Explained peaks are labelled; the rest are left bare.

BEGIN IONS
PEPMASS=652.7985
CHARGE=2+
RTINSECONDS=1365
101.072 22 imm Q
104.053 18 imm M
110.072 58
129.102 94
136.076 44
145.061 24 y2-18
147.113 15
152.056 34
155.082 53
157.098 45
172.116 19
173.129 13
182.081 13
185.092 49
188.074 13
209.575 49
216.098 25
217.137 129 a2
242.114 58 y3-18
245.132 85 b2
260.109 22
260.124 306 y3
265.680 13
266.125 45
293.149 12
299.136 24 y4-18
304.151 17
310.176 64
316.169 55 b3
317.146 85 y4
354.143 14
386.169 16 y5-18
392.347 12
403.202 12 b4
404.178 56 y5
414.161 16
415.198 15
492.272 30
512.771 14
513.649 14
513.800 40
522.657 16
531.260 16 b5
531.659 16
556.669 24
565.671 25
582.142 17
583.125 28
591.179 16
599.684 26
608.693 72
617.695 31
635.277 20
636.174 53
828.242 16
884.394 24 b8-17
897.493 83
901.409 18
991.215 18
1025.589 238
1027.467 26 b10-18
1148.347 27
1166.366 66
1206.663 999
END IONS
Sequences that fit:
1) MLASQQNQSGPSG | near certain
Modifications: none
Chemical formula: C51H85N17O21S
Calculated mass: 1303.5827 Da
Mass error: -0.2 ppm
Explained intensity: 26%
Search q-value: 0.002
Source protein: TAR DNA-binding protein 43 (TARDBP, Q13148)

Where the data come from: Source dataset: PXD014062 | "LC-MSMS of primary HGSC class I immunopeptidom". The sample material stems from Homo sapiens. Experimental condition: material: ovarian tumor tissue; clinical group: high-grade serous ovarian carcinoma; extract: MHC class I immunoprecipitated peptides (W6/32). The samples were not digested with a protease. Instrument: Q Exactive HF.